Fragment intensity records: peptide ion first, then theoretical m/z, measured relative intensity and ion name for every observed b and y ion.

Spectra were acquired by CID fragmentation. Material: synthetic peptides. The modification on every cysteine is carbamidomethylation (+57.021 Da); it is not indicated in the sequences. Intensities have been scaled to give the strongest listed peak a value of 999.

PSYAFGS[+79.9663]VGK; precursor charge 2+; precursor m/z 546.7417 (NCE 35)
185.092  20 (b2)
348.155  20 (b3)
419.193  30 (b4)
498.215  999 (y9(2+))
527.223  20 (y5)
566.261  10 (b5)
674.291  30 (y6)
745.328  20 (y7)
908.391  20 (y8)

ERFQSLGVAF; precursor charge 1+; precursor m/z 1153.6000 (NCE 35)
433.219  20 (b3)
561.278  30 (b4)
648.310  50 (b5)
761.394  70 (b6)
818.416  50 (b7)
917.484  100 (b8)
988.521  480 (b9)
1024.557  999 (y9)

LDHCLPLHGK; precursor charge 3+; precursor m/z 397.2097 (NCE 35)
171.100  50 (y3(2+))
183.592  91 (b3(2+))
204.134  61 (y2)
229.118  131 (b2)
276.169  363 (y5(2+))
320.150  71 (b5(2+))
332.711  30 (y6(2+))
341.193  232 (y3)
366.177  61 (b3)
368.676  131 (b6(2+))
412.726  91 (y7(2+))
425.218  20 (b7(2+))
454.277  131 (y4)
481.255  999 (y8(2+))
493.747  50 (b8(2+))
522.258  30 (b9(2+))
526.208  101 (b4)
538.769  484 (y9(2+))
551.330  646 (y5)
639.292  131 (b5)
664.414  30 (y6)
736.345  10 (b6)
824.445  30 (y7)
849.429  20 (b7)

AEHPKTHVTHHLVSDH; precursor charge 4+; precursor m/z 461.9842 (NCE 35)
156.077  123 (y1)
201.087  46 (b2)
271.104  61 (y2)
285.648  31 (y5(2+))
338.146  169 (b3)
348.846  15 (y9(3+))
354.177  307 (y6(2+))
358.136  108 (y3)
380.197  15 (b10(3+))
394.532  108 (y10(3+))
401.204  77 (b7(2+))
422.707  61 (y7(2+))
425.883  400 (b11(3+))
428.214  138 (y11(3+))
435.199  92 (b4)
450.738  138 (b8(2+))
457.204  15 (y4)
470.913  46 (y12(3+))
473.230  123 (y8(2+))
501.262  31 (b9(2+))
503.264  476 (y13(3+))
522.765  169 (y9(2+))
548.950  999 (y14(3+))
563.294  61 (b5)
563.953  292 (b15(3+))
569.791  353 (b10(2+))
570.288  476 (y5)
591.294  123 (y10(2+))
638.321  292 (b11(2+))
641.818  77 (y11(2+))
694.863  15 (b12(2+))
705.865  61 (y12(2+))
707.347  46 (y6)
754.392  61 (y13(2+))
801.400  61 (b7)

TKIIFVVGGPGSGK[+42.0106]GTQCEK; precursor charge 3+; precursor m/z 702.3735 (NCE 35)
230.150  30 (b2)
276.155  20 (y2)
282.626  10 (y4(2+))
343.234  50 (b3)
361.661  20 (y6(2+))
401.265  30 (b7(2+))
429.776  10 (b8(2+))
436.186  110 (y3)
446.713  40 (y7(2+))
456.318  140 (b4)
458.287  60 (b9(2+))
475.224  40 (y8(2+))
518.740  60 (y9(2+))
535.324  10 (b11(2+))
547.251  60 (y10(2+))
564.245  90 (y4)
578.840  100 (b12(2+))
595.777  549 (y11(2+))
603.386  130 (b5)
607.351  50 (b13(2+))
624.288  200 (y12(2+))
652.799  999 (y13(2+))
665.292  120 (y5)
692.403  170 (b14(2+))
720.914  30 (b15(2+))
722.314  420 (y6)
751.867  190 (y15(2+))
771.438  70 (b16(2+))
801.523  420 (b7)
825.401  330 (y16(2+))
835.467  50 (b17(2+))
858.545  250 (b8)
881.943  50 (y17(2+))
892.419  80 (y7)
915.566  210 (b9)
938.485  90 (y18(2+))
949.441  170 (y8)
980.004  130 (b19(2+))
1012.619  20 (b10)
1036.473  50 (y9)
1069.641  40 (b11)
1093.494  20 (y10)
1156.672  20 (b12)
1190.547  40 (y11)
1213.694  10 (b13)
1247.568  10 (y12)
1304.590  20 (y13)

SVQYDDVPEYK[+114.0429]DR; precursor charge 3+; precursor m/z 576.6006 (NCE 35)
187.108  50 (b2)
315.166  40 (b3)
348.177  10 (y4(2+))
461.225  370 (y6(2+))
478.230  10 (b4)
510.759  100 (y7(2+))
532.284  20 (y3)
625.786  70 (y9(2+))
695.347  20 (y4)
707.318  480 (y10(2+))
771.347  999 (y11(2+))
807.352  40 (b7)
921.442  110 (y6)

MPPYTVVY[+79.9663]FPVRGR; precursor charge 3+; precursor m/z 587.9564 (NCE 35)
229.101  60 (b2)
244.159  150 (y4(2+))
292.685  20 (y5(2+))
326.153  20 (b3)
366.219  30 (y6(2+))
388.242  10 (y3)
487.310  40 (y4)
489.217  30 (b4)
537.268  80 (y8(2+))
637.326  120 (y10(2+))
689.333  20 (b6)
718.858  150 (y11(2+))
731.431  30 (y6)
767.384  999 (y12(2+))
788.401  10 (b7)
794.375  10 (b13(2+))
815.911  360 (y13(2+))
974.461  30 (y7)
1073.529  10 (y8)

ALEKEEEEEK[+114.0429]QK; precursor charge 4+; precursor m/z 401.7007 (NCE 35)
147.113  10 (y1)
185.128  160 (b2)
259.158  20 (y3(2+))
275.171  40 (y2)
314.171  20 (b3)
323.680  280 (y4(2+))
350.679  10 (b6(2+))
388.179  280 (y8(3+))
388.201  10 (y5(2+))
430.877  30 (y9(3+))
443.877  60 (b10(3+))
452.722  10 (y6(2+))
473.891  999 (y10(3+))
479.722  20 (b8(2+))
486.563  30 (b11(3+))
511.586  270 (y11(3+))
517.309  60 (y3)
544.243  60 (b9(2+))
581.765  20 (y8(2+))
646.352  40 (y4)